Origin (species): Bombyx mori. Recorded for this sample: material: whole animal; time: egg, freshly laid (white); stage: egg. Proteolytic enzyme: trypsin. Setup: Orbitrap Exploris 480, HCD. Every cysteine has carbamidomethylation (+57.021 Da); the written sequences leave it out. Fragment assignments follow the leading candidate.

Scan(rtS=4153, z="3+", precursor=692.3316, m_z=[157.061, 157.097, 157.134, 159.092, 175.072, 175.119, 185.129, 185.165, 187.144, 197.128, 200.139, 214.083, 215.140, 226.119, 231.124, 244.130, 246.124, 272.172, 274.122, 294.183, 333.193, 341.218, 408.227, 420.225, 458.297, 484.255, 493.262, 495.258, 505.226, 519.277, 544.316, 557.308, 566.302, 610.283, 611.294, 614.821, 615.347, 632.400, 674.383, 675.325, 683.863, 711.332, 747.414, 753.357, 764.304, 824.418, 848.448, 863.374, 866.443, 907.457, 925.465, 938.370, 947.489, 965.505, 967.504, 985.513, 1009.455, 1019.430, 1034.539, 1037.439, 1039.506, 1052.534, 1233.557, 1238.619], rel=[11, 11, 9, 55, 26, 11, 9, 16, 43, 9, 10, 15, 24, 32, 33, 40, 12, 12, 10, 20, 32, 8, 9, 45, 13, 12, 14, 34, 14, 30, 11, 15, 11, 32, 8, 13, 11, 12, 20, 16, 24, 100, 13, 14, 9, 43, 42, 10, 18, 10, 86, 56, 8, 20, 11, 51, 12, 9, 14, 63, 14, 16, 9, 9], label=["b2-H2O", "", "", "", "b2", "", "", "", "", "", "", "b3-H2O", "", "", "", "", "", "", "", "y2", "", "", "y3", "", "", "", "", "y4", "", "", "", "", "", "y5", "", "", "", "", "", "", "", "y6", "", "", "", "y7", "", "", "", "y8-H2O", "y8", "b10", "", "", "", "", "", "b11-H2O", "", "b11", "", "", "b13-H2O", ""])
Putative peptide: SSGSSSDKSDVITLTDSNFK
Confidence: 99%
Formula: C85H139N23O37
Intensity explained: 37%
Observed mass: 2073.973 Da